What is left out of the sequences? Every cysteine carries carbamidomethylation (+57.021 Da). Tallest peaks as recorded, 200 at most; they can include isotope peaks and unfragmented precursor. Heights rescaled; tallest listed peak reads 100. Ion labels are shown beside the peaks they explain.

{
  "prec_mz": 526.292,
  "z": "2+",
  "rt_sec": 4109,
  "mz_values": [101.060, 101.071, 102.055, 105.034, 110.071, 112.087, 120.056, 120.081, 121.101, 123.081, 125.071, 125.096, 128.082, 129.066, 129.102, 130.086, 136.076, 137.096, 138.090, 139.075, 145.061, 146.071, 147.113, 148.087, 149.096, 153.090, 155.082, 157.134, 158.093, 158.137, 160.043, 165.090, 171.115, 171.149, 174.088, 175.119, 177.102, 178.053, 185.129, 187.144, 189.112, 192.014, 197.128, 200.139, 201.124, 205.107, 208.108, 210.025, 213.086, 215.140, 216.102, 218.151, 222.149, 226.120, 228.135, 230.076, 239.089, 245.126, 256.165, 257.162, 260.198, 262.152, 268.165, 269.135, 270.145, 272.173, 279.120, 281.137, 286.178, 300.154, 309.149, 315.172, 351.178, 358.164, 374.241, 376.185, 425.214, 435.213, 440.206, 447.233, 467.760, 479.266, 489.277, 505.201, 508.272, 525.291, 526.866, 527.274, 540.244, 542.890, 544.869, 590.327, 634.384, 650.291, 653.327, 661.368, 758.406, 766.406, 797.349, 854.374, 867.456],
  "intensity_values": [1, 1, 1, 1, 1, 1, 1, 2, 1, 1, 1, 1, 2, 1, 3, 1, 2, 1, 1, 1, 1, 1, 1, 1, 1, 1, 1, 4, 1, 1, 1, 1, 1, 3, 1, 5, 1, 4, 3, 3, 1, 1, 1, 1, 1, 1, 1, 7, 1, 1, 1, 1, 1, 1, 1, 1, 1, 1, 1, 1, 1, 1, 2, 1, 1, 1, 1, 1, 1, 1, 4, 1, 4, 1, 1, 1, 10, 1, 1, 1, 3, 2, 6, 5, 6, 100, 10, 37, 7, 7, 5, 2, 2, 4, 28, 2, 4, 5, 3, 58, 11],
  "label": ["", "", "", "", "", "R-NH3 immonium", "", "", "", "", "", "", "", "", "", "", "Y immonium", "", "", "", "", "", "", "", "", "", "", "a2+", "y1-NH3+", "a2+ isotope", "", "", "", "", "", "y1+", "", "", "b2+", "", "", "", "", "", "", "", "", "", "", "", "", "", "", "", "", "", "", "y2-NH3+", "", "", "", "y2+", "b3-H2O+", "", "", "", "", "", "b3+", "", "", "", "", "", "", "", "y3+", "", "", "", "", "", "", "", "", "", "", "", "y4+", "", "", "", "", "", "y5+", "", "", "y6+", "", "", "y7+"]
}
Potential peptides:
* LATIIDYSR: 99%
Matched intensity: 20%
Backbone bonds with an ion: 7 of 8
Protein's organism: Chlamydomonas reinhardtii
Precursor neutral mass: 1050.569 Da

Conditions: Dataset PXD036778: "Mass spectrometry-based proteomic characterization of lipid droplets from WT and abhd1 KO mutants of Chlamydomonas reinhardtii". Biological source: Chlamydomonas reinhardtii. Sample conditions: material: isolated lipid droplets; treatment: nitrogen starvation; genotype: abhd1-2 knockout. Cleavage enzyme: trypsin. Data were collected on Q Exactive HF.